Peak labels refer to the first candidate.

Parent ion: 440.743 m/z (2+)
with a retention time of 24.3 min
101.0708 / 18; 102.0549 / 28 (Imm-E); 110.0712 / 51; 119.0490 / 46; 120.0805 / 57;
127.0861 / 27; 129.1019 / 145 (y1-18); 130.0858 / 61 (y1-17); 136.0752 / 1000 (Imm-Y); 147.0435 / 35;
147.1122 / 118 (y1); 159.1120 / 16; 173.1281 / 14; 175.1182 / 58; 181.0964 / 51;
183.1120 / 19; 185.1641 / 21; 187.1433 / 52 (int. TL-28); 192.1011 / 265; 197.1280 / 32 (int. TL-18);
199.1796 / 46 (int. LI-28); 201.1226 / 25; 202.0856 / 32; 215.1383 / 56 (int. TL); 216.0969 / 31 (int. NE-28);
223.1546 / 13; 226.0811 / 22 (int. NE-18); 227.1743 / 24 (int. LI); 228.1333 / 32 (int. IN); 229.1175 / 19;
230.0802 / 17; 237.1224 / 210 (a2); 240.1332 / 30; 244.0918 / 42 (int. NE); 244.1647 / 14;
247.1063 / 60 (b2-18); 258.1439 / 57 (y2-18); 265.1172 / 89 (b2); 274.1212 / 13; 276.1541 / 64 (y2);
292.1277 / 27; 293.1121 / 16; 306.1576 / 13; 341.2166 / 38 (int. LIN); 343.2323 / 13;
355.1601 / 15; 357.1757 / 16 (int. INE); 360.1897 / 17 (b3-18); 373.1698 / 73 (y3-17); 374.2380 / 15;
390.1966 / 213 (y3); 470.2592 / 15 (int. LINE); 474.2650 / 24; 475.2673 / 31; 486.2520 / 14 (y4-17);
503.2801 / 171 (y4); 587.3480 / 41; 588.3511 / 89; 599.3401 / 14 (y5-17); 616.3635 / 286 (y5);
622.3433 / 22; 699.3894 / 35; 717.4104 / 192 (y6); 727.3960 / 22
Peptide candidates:
1. YTLINEK: high, 99%
Calculated monoisotopic mass: 879.4702 Da | Bond coverage: 6 of 6 | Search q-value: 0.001 | Protein: Aldose 1-epimerase (LOC116296960, A0A6P8I8F7) | Precursor neutral mass: 879.471 Da

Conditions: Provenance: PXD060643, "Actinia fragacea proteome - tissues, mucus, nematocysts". Sample: Actinia fragacea. Sample conditions: extract: SDT buffer protein extract, trypsin digest. Enzymatic digestion was performed using trypsin. Tandem mass spectra were obtained on Q Exactive HF.